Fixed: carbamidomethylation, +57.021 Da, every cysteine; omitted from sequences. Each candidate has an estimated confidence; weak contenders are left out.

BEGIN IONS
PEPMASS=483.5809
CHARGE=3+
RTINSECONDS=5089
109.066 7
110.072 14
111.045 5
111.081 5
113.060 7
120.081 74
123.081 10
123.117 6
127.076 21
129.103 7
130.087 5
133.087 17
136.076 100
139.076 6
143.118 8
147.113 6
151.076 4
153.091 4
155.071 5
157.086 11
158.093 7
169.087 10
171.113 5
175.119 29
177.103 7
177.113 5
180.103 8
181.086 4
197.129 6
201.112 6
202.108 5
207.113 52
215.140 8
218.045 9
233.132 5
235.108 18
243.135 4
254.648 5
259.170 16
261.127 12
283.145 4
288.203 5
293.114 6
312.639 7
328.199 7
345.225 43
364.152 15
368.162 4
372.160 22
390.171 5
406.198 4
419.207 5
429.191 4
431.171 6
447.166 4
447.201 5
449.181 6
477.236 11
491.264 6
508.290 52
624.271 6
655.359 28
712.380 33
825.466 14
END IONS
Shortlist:
1. AYELM[+15.9949]LGFYGIR	very high, 99%
Mods: oxidation on M5
Chemical formula: C68H101N15O18S
Calculated mass: 1447.7170 Da
Explained intensity: 70%
Source protein: Opioid growth factor receptor (OGFR, Q9NZT2)
Measured neutral mass: 1447.721 Da
Order not fixed by the main ion series: A1-Y2
Fragment ions:
| m/z | ion |
|---|---|
| 120.08 | imm F |
| 136.08 | imm Y |
| 143.12 | int. LG-CO |
| 158.09 | y1-NH3 |
| 171.11 | int. LG |
| 175.12 | y1 |
| 207.11 | a2 |
| 215.14 | int. EL-CO |
| 233.13 | int. LM[+15.9949]-CO |
| 235.11 | b2 |
| 243.14 | int. EL |
| 254.65 | y4++ |
| 261.13 | int. LM[+15.9949] |
| 288.20 | y2 |
| 293.11 | int. YE |
| 328.20 | y3-NH3 |
| 345.23 | y3 |
| 364.15 | b3 |
| 368.16 | int. GFY |
| 372.16 | int. ELM[+15.9949]-H2O |
| 390.17 | int. ELM[+15.9949] |
| 406.20 | int. YEL |
| 477.24 | b4 |
| 491.26 | y4-NH3 |
| 508.29 | y4 |
| 624.27 | b5 |
| 655.36 | y5 |
| 712.38 | y6 |
| 825.47 | y7 |

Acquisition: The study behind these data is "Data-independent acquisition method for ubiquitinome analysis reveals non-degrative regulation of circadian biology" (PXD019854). Taxonomy: Homo sapiens. Recorded for this sample: strain: U2OS; material: cells; treatment: MG132 (proteasome inhibitor); dose: 10 µM; time: 4 h; medium: DMEM with 10% fetal bovine serum; extract: diGly (K-ε-GG) antibody enrichment; fraction: pool P2. Digest: trypsin. Instrument and fragmentation method: Q Exactive, HCD.